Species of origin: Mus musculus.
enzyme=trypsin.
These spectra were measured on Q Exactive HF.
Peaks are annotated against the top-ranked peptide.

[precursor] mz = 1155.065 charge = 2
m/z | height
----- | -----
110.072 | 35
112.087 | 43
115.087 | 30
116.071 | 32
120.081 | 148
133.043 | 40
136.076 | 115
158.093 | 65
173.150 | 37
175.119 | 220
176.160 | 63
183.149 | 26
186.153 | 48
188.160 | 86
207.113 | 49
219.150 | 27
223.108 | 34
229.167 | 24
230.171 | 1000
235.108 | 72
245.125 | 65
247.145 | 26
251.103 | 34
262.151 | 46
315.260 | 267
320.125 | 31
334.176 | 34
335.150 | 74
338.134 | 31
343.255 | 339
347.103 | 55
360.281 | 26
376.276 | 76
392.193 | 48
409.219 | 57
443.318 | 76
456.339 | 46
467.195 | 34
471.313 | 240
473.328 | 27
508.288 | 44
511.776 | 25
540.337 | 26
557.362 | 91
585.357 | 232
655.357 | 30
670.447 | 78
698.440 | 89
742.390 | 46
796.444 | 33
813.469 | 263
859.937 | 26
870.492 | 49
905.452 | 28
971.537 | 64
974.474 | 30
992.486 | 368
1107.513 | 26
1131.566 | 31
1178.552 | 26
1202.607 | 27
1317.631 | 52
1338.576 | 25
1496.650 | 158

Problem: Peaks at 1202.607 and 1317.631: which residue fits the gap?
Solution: A residue mass of 115.027, that of aspartate (D), matches the observed gap of 115.024.

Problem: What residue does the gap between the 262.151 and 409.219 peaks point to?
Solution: Delta = 147.068; match: phenylalanine (F) (residue mass 147.068).

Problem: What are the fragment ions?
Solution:
* 175.12 = y1 +R
* 262.15 = y2 +S
* 409.22 = y3 +F
* 508.29 = y4 +V
* 655.36 = y5 +F
* 742.39 = y6 +S
* 905.45 = y7 +Y
* 992.49 = y8 +S
* 1107.51 = y9 +D
* 1178.55 = y10 +A
* 1338.58 = y11 +C(+57.02)
* 1496.65 = y13 +GT
* 343.26 = b1 +(+229.16)-L
* 471.31 = b2 +Q
* 585.36 = b3 +N
* 698.44 = b4 +L
* 813.47 = b5 +D
* 870.49 = b6 +G
* 971.54 = b7 +T
* 1131.57 = b8 +C(+57.02)
* 1202.61 = b9 +A
* 1317.63 = b10 +D
* 158.09 = y1-NH3
* 245.13 = y2-NH3
* 392.19 = y3-NH3
* 974.47 = y8-H2O
* 796.44 = b5-NH3
* 315.26 = a1
* 443.32 = a2
* 557.36 = a3
* 670.45 = a4
* 207.11 = int SF-CO
* 219.15 = int FV-CO
* 223.11 = int SY-CO
* 235.11 = int SF
* 247.15 = int FV
* 251.10 = int SY
* 320.13 = int SYS-H2O
* 334.18 = int SFV
* 338.13 = int SYS
* 347.10 = int C(+57.02)AD
* 112.09 = imm. R-NH3
* 120.08 = imm. F
* 133.04 = imm. C(cam)
* 136.08 = imm. Y
* 230.17 = cleaved tag

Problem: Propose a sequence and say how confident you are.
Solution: (+229.16)-LQNLDGTC(+57.02)ADSYSFVFSR
P(correct): 0.99

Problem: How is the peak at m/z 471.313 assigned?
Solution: The ion b2 accounts for m/z 471.313: the first 2 residues (LQ), charge 1+.

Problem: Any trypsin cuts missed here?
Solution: Zero missed sites.

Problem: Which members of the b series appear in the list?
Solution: b1, b2, b3, b4, b5, b6, b7, b8, b9 and b10.

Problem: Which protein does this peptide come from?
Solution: Retinol-binding protein 4 (Rbp4, Q00724), residues 140 to 157.